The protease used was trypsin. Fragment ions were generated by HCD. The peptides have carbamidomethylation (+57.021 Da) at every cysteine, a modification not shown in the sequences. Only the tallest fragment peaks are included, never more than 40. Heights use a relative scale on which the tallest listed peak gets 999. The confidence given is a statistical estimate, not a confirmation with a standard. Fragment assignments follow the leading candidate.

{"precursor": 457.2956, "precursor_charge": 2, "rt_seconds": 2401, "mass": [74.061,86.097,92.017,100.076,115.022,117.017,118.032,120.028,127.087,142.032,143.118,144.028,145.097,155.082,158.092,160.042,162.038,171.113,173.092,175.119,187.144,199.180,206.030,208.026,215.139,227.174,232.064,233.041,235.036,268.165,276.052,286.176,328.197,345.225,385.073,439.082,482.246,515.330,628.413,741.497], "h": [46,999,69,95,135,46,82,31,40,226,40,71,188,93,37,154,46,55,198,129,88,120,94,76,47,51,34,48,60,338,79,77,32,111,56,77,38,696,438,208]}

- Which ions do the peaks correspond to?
  175.119 [y1]; 345.225 [y3]; 515.330 [y5]; 628.413 [y6]; 741.497 [y7]; 173.092 [b2]; 286.176 [b3]; 158.092 [y1-NH3]; 328.197 [y3-NH3]; 155.082 [b2-H2O]; 268.165 [b3-H2O]; 145.097 [a2]; 143.118 [LG-CO internal]; 171.113 [LG internal]; 187.144 [TL-CO internal]; 199.180 [LL-CO internal]; 215.139 [TL internal]; 227.174 [LL internal]; 74.061 [imm(T)]; 86.097 [imm(L/I)]

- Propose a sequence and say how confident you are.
  ATLLGLGLR (prob. 99%)

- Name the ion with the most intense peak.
  That peak, m/z 86.097, is imm(L/I): the immonium ion of leucine or isoleucine.

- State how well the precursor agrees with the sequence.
  By calculation the m/z is 457.2951, which means an error of +1.1 ppm.